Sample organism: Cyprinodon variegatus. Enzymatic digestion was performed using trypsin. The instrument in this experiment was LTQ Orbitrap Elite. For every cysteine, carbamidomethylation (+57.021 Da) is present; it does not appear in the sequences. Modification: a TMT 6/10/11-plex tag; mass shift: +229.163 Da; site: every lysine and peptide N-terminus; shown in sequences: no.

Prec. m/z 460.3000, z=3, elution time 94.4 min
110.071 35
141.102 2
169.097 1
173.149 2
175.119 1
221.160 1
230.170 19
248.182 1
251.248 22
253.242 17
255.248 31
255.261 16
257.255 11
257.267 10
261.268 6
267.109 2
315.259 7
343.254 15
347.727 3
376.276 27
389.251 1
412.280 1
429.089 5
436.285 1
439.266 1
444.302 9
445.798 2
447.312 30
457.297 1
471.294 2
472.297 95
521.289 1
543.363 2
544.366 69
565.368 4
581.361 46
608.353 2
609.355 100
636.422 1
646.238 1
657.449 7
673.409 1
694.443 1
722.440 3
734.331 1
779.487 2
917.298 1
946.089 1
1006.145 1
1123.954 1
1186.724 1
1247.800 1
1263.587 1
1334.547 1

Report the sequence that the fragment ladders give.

Charge 3+ and m/z 460.3000 put the neutral mass of the precursor at 1377.878 Da.

y series, read from the C-terminus, starting from water plus a proton (19.018):
y1 376.276: +357.258 = K(+229.16)
y2 447.312: +71.036 = A
y3 544.366: +97.054 = P
y4 657.449: +113.083 = L/I
From the last y ion to the whole peptide (MH+): 721.44 = residues left unassigned

b ions, from the N-terminus, starting at a proton (1.007):
b1 343.254: +342.247 = L/I with the terminal +229.16
b2 472.297: +129.043 = E
b3 609.355: +137.058 = H
b4 722.440: +113.085 = L/I

So the match is IEHILPAK, and its mass works out to 1377.875 Da. Caveat: nothing in these steps tells L from I.

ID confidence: 99%
Interpreted peaks: b3 (609.36) | b2 (472.30) | y3 (544.37) | a3 (581.36) | H immonium (110.07) | y2 (447.31) | y1 (376.28) | intact tag (230.17) | b1 (343.25) | a2 (444.30) | y4 (657.45) | a1 (315.26) | b4 (722.44) | PA-CO internal (141.10) | EH internal (267.11) | a4 (694.44) | PA internal (169.10)